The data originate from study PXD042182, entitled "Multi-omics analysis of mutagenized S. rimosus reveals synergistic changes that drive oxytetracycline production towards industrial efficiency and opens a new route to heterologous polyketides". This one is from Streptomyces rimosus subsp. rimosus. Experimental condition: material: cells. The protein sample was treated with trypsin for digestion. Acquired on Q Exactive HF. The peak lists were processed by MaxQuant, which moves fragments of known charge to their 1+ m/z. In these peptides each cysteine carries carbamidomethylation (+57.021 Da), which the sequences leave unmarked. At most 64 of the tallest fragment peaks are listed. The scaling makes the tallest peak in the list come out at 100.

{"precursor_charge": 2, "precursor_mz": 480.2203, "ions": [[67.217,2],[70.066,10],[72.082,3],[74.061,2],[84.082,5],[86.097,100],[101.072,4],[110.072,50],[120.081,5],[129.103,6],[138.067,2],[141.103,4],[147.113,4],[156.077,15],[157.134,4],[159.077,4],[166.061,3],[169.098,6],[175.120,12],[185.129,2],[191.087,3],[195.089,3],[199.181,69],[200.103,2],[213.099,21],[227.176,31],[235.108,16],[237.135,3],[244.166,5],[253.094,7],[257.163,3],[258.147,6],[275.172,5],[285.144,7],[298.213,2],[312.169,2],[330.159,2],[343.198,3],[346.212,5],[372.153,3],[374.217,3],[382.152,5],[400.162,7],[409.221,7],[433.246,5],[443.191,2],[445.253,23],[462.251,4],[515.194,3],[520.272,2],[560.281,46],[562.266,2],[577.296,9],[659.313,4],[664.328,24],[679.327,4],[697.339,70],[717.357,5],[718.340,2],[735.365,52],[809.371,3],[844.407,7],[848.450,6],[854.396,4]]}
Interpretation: DFHDAAQR
ID confidence: 0.99
PTMs: none; Formula: C40H58N14O14; Calculated monoisotopic mass: 958.4257 Da; Precursor error: +0.4 ppm; Backbone bonds with an ion: 6 of 7; From protein: Xaa-Pro aminopeptidase (pepPI, A0ABY3Z1R9); Residues: 357-364; Taxon: Streptomyces rimosus; Observed mass: 958.426 Da; Order not fixed by the main ion series: A6-Q7
Interpreted peaks:
mz,ion
101.072,Imm-Q
110.072,Imm-H
120.081,Imm-F
175.120,y1
235.108,a2
374.217,y3
382.152,b3-H2O
400.162,b3
445.253,y4
515.194,b4
560.281,y5
679.327,y6-H2O
697.339,y6
844.407,y7